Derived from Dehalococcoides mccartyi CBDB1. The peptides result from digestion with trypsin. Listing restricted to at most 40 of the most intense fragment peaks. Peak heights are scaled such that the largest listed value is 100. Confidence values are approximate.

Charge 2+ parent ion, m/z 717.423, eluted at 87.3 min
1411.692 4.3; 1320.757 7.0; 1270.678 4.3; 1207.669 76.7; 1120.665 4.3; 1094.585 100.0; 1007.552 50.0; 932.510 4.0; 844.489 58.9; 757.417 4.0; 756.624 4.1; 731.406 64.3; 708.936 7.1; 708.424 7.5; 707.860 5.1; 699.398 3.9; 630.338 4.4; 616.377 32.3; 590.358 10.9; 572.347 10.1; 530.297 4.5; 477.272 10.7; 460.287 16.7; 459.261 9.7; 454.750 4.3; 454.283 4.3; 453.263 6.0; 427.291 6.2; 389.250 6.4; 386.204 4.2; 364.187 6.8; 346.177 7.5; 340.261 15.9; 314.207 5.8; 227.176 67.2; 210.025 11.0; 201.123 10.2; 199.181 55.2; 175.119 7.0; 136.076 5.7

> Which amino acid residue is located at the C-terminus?
R, that is, arginine.

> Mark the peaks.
{"y1": 175.119, "y3": 389.250, "y4": 460.287, "y6": 616.377, "y7": 731.406, "y8": 844.489, "y9": 1007.552, "y10": 1094.585, "y11": 1207.669, "y12": 1320.757, "b2": 227.176, "b3": 340.261, "b4": 427.291, "b5": 590.358, "b5-H2O": 572.347, "a2": 199.181, "int. LS": 201.123, "int. LLS": 314.207, "int. LSY-H2O": 346.177, "int. LSY": 364.187, "int. LLSY": 477.272, "imm. Y": 136.076}

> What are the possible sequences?
ILLSYLDGVAITR
Estimated probability: 99%

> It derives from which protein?
DNA-directed RNA polymerase subunit alpha (rpoA, Q3ZZP6), residues 41 to 53.

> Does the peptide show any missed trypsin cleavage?
No.